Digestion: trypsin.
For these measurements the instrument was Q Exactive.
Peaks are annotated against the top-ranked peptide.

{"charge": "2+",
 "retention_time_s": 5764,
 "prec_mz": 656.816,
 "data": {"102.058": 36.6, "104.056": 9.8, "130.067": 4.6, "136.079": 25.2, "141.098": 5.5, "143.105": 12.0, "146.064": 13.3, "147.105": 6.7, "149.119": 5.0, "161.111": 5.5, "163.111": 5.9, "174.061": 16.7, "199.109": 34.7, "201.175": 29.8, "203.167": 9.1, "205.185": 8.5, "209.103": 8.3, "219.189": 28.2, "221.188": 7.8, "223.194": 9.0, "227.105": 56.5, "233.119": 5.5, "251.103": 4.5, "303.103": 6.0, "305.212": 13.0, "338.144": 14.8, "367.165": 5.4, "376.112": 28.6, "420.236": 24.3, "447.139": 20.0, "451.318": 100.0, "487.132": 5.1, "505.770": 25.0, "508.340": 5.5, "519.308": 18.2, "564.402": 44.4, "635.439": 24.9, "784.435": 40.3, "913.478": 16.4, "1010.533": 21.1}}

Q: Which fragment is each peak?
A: [(146.064, "a1"), (303.103, "b2"), (305.212, "tag ion"), (447.139, "PEC(+45.99)A internal"), (451.318, "y1"), (505.770, "y6++"), (564.402, "y2"), (635.439, "y3"), (784.435, "y4"), (913.478, "y5"), (1010.533, "y6")]

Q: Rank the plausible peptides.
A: (+42.01)-MEPEC(+45.99)AIK(+304.21)
Probability: 99%

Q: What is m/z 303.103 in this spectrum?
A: What appears at m/z 303.103 is b2, namely the first 2 residues (ME), charge 1+.

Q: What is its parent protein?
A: Cysteine synthase (Lalb_Chr02g0148641, A0A6A4R0N7, Lupinus albus), residues 1 to 8; number of other genes with the same peptide: 1.

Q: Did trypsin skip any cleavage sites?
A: The peptide contains none.

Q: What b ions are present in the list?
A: b2.